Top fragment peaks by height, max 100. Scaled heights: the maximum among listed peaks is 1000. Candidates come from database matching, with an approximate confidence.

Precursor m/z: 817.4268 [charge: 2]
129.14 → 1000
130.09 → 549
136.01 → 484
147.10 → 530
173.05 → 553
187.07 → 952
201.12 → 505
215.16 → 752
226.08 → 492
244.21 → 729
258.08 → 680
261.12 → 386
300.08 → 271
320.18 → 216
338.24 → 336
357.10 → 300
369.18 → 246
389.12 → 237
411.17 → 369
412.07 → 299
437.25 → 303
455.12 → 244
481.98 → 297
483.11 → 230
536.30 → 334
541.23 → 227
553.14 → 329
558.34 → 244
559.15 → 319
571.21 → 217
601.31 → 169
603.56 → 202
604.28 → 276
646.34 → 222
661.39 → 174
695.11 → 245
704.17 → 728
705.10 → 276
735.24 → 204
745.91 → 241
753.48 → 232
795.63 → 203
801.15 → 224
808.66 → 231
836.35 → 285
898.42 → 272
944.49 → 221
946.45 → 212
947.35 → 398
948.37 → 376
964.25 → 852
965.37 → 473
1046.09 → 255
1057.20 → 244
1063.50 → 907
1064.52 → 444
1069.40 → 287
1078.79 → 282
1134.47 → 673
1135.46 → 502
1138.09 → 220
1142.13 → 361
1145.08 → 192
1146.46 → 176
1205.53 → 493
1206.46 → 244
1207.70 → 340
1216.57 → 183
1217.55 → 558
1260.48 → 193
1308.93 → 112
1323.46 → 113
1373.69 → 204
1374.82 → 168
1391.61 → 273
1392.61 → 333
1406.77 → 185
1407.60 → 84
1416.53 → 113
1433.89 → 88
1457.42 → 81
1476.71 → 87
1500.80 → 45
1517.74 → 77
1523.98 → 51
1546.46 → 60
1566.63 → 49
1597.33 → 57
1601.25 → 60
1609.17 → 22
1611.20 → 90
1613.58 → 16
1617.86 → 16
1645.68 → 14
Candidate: ELGEAAVQTAQFLEK - 99%
Modifications: none
Elemental formula: C72H116N18O25
Monoisotopic mass: 1632.8359 Da
Bonds covered: 11 of 14
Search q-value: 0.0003
Precursor neutral mass: 1632.839 Da
Stretches of unproven order: E1-L2, A10-Q11, L13-E14
Peak assignments:
  147.10 y1
  389.12 y3
  536.30 y4
  735.24 y6
  836.35 y7
  964.25 y8
  1063.50 y9
  1134.47 y10
  1205.53 y11
  1391.61 y13
  300.08 b3
  571.21 b6
  258.08 y2-H2O
  646.34 y5-H2O
  946.45 y8-H2O
  1373.69 y13-H2O
  411.17 b4-H2O
  553.14 b6-H2O
  215.16 a2
  808.66 precursor-H2O++
  965.37 y8 iso1
  1064.52 y9 iso1
  1135.46 y10 iso1
  1206.46 y11 iso1
  1374.82 y13-H2O iso1

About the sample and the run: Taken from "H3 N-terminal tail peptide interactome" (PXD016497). Derived from Xenopus laevis. The sample: material: egg extract; extract: biotinylated H3.3 N-terminal tail peptide pull-down, streptavidin beads. The sample was digested using trypsin. MS instrument: Orbitrap Fusion | fragmentation: HCD. Fragment m/z values are accurate only to about 0.5.